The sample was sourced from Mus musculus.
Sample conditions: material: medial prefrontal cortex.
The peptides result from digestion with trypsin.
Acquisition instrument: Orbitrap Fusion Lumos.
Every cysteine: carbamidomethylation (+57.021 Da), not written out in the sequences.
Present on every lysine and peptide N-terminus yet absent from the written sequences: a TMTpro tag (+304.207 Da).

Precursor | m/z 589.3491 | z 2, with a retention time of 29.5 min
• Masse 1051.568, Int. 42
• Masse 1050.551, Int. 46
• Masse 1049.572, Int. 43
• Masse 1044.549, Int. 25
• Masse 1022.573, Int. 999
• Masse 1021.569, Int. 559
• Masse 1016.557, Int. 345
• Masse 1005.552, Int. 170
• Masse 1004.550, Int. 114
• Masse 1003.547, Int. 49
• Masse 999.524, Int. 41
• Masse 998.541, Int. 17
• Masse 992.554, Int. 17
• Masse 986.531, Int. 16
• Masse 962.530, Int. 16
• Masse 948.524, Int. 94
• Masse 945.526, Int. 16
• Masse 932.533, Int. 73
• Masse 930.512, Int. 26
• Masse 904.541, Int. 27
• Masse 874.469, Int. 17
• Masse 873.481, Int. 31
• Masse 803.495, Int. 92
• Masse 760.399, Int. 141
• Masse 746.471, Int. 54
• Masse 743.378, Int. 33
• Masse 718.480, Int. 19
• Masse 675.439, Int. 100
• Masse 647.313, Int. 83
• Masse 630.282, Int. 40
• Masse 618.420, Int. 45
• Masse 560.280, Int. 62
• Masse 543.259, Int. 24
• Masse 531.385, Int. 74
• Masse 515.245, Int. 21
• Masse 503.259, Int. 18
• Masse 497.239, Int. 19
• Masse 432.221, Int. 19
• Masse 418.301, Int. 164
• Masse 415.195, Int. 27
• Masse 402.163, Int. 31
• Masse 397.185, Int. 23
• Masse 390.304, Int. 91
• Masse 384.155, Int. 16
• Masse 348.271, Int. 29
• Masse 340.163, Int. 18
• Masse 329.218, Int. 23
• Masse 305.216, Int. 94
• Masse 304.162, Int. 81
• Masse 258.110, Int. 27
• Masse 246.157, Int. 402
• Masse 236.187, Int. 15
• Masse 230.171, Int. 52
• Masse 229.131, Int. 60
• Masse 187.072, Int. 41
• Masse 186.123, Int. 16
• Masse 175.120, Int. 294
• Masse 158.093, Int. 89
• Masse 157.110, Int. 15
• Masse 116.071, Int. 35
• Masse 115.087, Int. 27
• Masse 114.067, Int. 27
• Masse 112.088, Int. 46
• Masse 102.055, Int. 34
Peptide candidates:
- ILSGAGEAR	almost certain
Modifications: only the fixed ones
Mass error: +4.2 ppm
Backbone bonds with an ion: 8 of 8
Taxon: Mus musculus
Precursor neutral mass: 1176.684 Da
Labelled peaks: y2 at 246.157, y1 at 175.120, b1 at 418.301, y8 at 760.399, b4 at 675.439, tag ion at 305.216, b6 at 803.495, a1 at 390.304, y1-NH3 at 158.093, y7 at 647.313, b2 at 531.385, b7 at 932.533, y6 at 560.280, y2-NH3 at 229.131, b5 at 746.471, imm R-NH3 at 112.088, b3 at 618.420, y7-NH3 at 630.282, imm E at 102.055, y8-NH3 at 743.378, y4-NH3 at 415.195, internal AGE at 258.110, a7 at 904.541, y6-NH3 at 543.259, y4 at 432.221, a5 at 718.480, y5 at 503.259, y1-H2O at 157.110